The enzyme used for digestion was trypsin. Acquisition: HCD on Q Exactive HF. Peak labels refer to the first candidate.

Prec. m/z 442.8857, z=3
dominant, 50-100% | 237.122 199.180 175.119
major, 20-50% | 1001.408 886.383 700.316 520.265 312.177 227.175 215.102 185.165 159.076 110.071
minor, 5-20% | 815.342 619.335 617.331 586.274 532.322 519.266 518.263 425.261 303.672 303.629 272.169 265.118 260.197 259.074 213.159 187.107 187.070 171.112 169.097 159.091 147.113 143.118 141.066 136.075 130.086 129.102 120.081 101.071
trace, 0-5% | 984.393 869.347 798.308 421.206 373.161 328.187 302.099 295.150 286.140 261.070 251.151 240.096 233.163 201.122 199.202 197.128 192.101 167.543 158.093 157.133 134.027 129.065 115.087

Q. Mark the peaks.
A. 175.119 -> y1 +R; 312.177 -> y2 +H; 425.261 -> y3 +L; 700.316 -> y5 +N(deam)C(cam); 815.342 -> y6 +D; 886.383 -> y7 +A; 1001.408 -> y8 +D; 227.175 -> b2 +LL; 158.093 -> y1-17; 295.150 -> y2-17; 869.347 -> y7-17; 199.180 -> a2; 159.076 -> internal DA-28; 185.165 -> internal LV-28; 187.070 -> internal DA; 187.107 -> internal VD-28; 213.159 -> internal LV; 215.102 -> internal VD; 251.151 -> internal LH; 286.140 -> internal VDA; 302.099 -> internal DAD; 328.187 -> internal LVD; 110.071 -> imm(H)

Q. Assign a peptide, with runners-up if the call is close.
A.
  LLVDADN(deam)C(cam)LHR [0.95]

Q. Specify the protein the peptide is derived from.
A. Constitutive coactivator of PPAR-gamma-like protein 1 (FAM120A, Q9NZB2, Homo sapiens), residues 46 to 56.